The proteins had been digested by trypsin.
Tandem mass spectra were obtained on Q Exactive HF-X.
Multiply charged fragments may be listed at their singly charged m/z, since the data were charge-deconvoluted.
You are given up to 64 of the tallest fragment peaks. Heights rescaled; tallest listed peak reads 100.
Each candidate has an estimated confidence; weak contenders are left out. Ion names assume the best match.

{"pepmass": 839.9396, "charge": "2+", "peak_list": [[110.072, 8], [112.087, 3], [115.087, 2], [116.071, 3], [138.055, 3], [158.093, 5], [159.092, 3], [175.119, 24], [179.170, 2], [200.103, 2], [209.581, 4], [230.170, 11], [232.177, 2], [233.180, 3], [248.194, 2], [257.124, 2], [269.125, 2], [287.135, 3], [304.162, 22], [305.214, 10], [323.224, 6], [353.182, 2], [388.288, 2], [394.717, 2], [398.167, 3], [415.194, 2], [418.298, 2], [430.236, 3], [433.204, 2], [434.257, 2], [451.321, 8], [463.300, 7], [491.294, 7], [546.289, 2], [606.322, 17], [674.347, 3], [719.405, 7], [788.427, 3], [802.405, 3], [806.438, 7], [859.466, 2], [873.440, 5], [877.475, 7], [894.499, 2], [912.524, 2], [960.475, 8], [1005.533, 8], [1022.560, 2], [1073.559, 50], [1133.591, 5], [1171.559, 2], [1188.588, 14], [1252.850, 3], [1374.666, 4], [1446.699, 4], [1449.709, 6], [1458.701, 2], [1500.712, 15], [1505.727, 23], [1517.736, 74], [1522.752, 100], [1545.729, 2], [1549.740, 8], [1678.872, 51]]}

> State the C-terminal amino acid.
It is arginine (R).

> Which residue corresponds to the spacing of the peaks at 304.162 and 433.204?
Between the peaks lies a gap of 129.042, matching glutamate (E), for which the residue mass is 129.043.

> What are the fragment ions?
ion	m/z
imm. R-17	112.087
y1-17	158.093
imm. W	159.092
y1	175.119
y2-17	287.135
y2	304.162
whole tag	305.214
y3-18	415.194
y3	433.204
a1	463.300
b1	491.294
y4	546.289
b2	606.322
y5	674.347
b3	719.405
b4-18	788.427
y6	802.405
b4	806.438
b5-18	859.466
y7	873.440
b5	877.475
y8	960.475
b6	1005.533
y9	1073.559
b7	1133.591
y10-17	1171.559
y10	1188.588
p	1678.872

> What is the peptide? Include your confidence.
(tmtpro)-WDLSAQQIEER (very strong, 99%)